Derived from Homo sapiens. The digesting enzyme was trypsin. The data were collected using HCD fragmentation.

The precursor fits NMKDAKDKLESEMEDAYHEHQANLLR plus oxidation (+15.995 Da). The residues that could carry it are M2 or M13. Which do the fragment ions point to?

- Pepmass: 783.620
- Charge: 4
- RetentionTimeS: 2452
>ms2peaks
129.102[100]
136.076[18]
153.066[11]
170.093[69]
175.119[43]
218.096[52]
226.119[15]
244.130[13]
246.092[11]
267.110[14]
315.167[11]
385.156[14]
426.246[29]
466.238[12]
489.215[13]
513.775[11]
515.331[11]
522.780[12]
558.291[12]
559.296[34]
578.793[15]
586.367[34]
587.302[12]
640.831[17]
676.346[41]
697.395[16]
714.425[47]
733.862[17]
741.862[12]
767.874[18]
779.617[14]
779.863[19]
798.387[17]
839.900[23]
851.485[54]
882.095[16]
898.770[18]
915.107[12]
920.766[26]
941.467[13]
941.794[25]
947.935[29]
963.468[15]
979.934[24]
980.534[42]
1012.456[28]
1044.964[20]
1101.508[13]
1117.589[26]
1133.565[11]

Result: site M13, NMKDAKDKLESEM(ox)EDAYHEHQANLLR. Localization to M13 is in line with b4 at 489.215, b9++ at 522.780 and y16++ at 979.934; localization to M2 is not.

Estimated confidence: secure
What each peak is:
- 136.076: Imm-Y
- 175.119: y1
- 218.096: a2
- 244.130: int KD
- 246.092: b2
- 267.110: int HE
- 315.167: int KDA
- 426.246: y7++
- 466.238: b8++
- 489.215: b4
- 513.775: b9-H2O++
- 515.331: y4
- 522.780: b9++
- 559.296: y9++
- 578.793: b10-NH3++
- 586.367: y5
- 587.302: b10++
- 640.831: y10++
- 676.346: y11++
- 697.395: y6-NH3
- 714.425: y6
- 733.862: y12++
- 798.387: y13++
- 851.485: y7
- 947.935: y16-CH4SO++
- 979.934: y16++
- 980.534: y8
- 1117.589: y9